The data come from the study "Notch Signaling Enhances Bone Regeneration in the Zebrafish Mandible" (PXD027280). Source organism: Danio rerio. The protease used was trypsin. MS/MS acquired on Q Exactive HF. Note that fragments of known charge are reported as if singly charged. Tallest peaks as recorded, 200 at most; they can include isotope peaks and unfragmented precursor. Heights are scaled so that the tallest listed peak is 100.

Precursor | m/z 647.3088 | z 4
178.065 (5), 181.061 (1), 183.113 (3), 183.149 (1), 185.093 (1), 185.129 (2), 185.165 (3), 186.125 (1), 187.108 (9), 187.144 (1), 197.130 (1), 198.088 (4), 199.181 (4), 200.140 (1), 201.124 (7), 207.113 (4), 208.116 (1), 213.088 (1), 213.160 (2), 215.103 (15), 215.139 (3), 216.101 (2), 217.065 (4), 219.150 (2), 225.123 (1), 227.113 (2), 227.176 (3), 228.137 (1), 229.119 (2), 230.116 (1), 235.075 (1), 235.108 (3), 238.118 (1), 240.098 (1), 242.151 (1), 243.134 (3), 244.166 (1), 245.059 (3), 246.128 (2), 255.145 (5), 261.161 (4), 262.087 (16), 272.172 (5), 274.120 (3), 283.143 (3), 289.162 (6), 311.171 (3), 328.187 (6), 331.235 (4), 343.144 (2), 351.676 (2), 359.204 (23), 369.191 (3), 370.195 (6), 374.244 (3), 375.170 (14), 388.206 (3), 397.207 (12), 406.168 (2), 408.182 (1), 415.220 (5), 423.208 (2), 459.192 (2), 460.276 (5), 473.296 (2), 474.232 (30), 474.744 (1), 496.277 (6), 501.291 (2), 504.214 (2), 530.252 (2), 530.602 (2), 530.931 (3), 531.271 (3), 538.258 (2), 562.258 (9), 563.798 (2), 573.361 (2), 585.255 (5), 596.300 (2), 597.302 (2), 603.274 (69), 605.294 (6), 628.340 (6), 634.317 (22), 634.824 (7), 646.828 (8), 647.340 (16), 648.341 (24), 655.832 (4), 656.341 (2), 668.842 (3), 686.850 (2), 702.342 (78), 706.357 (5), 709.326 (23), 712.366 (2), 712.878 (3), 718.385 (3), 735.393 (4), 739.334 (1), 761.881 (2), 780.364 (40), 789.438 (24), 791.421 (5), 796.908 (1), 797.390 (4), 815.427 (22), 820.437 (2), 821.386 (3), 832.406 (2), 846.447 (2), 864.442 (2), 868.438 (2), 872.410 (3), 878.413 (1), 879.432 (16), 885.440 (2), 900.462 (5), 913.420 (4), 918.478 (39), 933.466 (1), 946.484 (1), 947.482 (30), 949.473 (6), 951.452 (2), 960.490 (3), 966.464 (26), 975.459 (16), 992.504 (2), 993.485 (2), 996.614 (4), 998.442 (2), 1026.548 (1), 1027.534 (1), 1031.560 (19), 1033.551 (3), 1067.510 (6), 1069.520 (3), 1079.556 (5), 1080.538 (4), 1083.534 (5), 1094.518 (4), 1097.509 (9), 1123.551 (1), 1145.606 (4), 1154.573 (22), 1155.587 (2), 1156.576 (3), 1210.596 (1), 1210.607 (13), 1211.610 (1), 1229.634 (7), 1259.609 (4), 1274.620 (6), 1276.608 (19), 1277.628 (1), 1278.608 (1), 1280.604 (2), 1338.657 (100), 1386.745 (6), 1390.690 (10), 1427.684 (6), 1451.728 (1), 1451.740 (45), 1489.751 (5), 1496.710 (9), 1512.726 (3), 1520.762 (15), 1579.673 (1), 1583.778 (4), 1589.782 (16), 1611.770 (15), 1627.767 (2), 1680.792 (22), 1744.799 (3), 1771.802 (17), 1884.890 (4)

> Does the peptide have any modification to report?
Yes: carbamidomethylation on C15 and carbamidomethylation on C16.

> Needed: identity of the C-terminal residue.
The residue is arginine (R).

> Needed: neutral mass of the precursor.
In daltons, 2585.206, from (m/z − 1.00728) × 4.

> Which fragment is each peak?
185.09: b2+, 185.13: int. AL, 185.17: int. VL-CO, 187.11: int. SV, 201.12: int. VE-CO, 213.16: int. VL, 229.12: int. VE, 242.15: int. LGA, 246.13: int. LC[+57.0215]-CO, 255.15: y2-NH3+, 272.17: y2+, 274.12: int. LC[+57.0215], 351.68: y6++, 359.20: y3+, 423.21: b12+++, 474.23: y4+, 603.27: y5+, 634.32: b12++, 634.82: b12++ isotope, 702.34: y6+, 797.39: b15-H2O++, 815.43: y7+, 975.46: y8+, 998.44: b9+, 1069.52: a10+, 1097.51: b10+, 1210.61: b11+, 1211.61: b11+ isotope, 1338.66: b13+, 1451.74: b14+, 1583.78: a15+, 1611.77: b15+, 1771.80: b16+, 1884.89: b17+

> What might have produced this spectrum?
  SPHSSVHEHVLGALC[+57.0215]C[+57.0215]LVEDSPR, firm

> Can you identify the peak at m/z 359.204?
m/z: 359.204 | Ion: y3+ | Description: the last 3 residues (SPR), charge 1+